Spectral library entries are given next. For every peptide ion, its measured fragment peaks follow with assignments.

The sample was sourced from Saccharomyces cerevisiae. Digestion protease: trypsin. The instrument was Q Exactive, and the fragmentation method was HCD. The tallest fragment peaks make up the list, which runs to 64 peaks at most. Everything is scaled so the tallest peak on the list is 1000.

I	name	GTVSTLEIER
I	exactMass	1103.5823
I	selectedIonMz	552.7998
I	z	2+
81.045 : 118, 84.081 : 781, 86.097 : 822 "imm. L/I", 102.055 : 127 "imm. E"
110.071 : 195, 120.081 : 188, 129.102 : 948, 130.086 : 141
131.070 : 164, 131.081 : 111 "a2", 134.992 : 172, 136.076 : 501
147.101 : 704, 147.113 : 388, 149.081 : 183, 159.076 : 364 "b2"
159.112 : 188, 167.019 : 364, 173.128 : 642, 175.118 : 228 "y1"
201.122 : 190, 207.113 : 191, 215.139 : 117, 223.117 : 198
235.108 : 144, 240.133 : 437 "b3-H2O", 286.998 : 227, 289.159 : 150
356.961 : 392, 374.787 : 331, 417.243 : 154 "y3", 454.816 : 204
472.829 : 750, 535.287 : 380, 546.287 : 193 "y4", 659.369 : 402 "y5"
760.416 : 612 "y6", 811.428 : 173, 847.452 : 1000 "y7"
Confidence: near certain, 99%

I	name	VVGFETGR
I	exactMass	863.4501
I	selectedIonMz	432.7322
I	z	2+
60.045 : 107, 67.842 : 89, 70.066 : 28, 72.081 : 1000 "imm. V"
74.061 : 61 "imm. T", 84.081 : 52, 86.097 : 390, 98.984 : 426
101.071 : 25, 105.066 : 278, 110.071 : 34, 112.087 : 63 "imm. R-NH3"
120.080 : 228 "imm. F", 129.102 : 76, 136.075 : 135, 143.117 : 54
147.112 : 23, 158.092 : 91 "y1-NH3", 171.149 : 901 "a2", 175.118 : 137 "y1"
181.060 : 134, 185.164 : 264, 188.102 : 24, 199.071 : 77
199.143 : 230 "b2", 208.952 : 78, 210.950 : 150, 213.159 : 96
216.097 : 450, 216.117 : 28, 232.140 : 59 "y2", 235.143 : 71
237.134 : 23, 247.107 : 72, 256.165 : 32 "b3", 259.108 : 23
276.133 : 85, 286.150 : 89, 315.166 : 66, 322.917 : 23
333.187 : 85 "y3", 333.977 : 34, 334.866 : 28, 334.981 : 925
345.225 : 26, 361.025 : 23, 362.025 : 34, 374.655 : 25
384.655 : 28, 388.830 : 61, 390.208 : 132, 402.246 : 152
415.209 : 97, 416.193 : 76, 444.292 : 57, 462.228 : 88 "y4"
489.277 : 31, 549.312 : 268, 553.342 : 23, 609.300 : 35 "y5"
648.382 : 270, 652.338 : 270, 666.318 : 786 "y6", 765.386 : 67 "y7"
Confidence: near certain, 99%